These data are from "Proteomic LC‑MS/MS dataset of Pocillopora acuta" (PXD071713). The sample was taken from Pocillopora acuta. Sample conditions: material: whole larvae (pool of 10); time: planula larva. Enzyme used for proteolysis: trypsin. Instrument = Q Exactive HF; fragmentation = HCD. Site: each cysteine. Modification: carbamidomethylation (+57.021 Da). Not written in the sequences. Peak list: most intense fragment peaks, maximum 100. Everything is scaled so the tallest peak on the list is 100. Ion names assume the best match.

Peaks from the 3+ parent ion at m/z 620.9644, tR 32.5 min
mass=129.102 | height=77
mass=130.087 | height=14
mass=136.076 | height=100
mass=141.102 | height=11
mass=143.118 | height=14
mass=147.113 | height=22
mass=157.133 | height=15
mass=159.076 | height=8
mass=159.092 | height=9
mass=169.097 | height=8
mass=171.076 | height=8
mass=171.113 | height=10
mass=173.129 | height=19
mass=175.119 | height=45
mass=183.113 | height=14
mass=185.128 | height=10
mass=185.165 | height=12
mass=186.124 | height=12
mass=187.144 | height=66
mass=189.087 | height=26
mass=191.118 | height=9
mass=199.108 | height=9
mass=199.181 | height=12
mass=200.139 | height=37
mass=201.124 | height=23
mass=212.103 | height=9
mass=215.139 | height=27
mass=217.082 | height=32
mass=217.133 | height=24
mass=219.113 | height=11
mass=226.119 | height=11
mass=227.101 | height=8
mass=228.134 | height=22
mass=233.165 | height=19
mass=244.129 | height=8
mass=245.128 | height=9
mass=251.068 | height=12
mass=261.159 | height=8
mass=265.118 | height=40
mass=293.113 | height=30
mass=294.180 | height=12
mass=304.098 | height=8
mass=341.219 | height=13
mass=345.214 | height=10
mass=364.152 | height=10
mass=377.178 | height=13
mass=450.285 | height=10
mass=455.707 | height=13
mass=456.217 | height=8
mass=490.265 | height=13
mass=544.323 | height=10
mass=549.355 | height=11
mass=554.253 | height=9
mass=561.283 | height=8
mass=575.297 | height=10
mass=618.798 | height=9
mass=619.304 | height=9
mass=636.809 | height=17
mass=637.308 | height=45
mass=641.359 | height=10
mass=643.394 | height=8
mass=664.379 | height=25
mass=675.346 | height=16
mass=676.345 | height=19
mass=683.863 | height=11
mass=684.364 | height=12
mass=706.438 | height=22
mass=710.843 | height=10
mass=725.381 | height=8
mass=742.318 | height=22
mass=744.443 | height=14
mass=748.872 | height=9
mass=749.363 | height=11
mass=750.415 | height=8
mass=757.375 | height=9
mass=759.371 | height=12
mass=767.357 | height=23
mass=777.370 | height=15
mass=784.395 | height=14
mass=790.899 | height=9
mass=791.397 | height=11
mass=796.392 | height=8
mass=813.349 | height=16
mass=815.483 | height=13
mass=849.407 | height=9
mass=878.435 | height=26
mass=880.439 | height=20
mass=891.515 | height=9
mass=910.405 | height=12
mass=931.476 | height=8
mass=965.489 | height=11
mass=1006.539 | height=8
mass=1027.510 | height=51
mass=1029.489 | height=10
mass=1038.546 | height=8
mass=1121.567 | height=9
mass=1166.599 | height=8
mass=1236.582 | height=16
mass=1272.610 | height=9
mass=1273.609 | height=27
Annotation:
y1 175.119
a2 189.087
b2 217.082
y3-NH3(2+) 217.133
y3 450.285
y4 549.355
y9-NH3(2+) 575.297
y5 664.379
y11-NH3(2+) 675.346
y11(2+) 683.863
y11(2+) iso1 684.364
y12-CH4SO(2+) 725.381
y12-NH3(2+) 748.872
y12(2+) 757.375
y7 891.515
y8 1038.546
y9 1166.599
Peptide candidates:
1. SEMM(+15.99)SIQM(+15.99)NLDVFKR (confidence 80%)
2. SEM(+15.99)MSIQM(+15.99)NLDVFKR (confidence 5%)
Measured neutral mass: 1859.871 Da
Further peaks fit a co-eluting peptide: YEAFIDDKTTWISDR [z=3] - b2 293.113, b3 364.152, y3 377.178, y4 490.265, y5 676.345, y7 878.435, y8 1006.539, y9 1121.567, y10 1236.582